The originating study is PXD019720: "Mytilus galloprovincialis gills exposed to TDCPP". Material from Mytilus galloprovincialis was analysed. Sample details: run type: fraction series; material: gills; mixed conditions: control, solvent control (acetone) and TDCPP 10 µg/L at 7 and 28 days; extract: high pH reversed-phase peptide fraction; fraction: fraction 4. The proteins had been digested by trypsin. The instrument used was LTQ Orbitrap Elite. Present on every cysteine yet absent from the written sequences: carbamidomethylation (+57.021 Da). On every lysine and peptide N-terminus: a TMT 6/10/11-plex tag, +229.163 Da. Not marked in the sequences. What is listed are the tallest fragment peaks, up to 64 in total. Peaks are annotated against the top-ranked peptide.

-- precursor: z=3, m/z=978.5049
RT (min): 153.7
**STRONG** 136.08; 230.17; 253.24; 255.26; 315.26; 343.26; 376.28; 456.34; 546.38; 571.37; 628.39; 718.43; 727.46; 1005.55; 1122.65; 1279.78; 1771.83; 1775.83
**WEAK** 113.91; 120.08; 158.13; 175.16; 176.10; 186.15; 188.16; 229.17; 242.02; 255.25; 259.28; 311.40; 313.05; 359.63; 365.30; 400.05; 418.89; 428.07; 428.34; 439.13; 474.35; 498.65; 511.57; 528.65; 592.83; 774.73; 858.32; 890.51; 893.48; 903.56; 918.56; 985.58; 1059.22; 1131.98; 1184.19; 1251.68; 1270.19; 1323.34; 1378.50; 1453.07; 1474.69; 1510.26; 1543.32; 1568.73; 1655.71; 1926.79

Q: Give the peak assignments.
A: 376.28 y1 +K | 546.38 y3 +GI | 718.43 y5 +GD | 1279.78 y8 +GFK | 343.26 b1 +L | 456.34 b2 +L | 571.37 b3 +N(+0.98) | 628.39 b4 +G | 727.46 b5 +V | 890.51 b6 +Y | 1005.55 b7 +D | 315.26 a1 | 428.34 a2 | 439.13 internal YDC | 120.08 F immonium | 136.08 Y immonium | 230.17 whole tag

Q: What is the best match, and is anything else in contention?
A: LLN(+0.98)GVYDCACEEGFKGDGIK
Conf.: very strong, 99%
Alternatives: -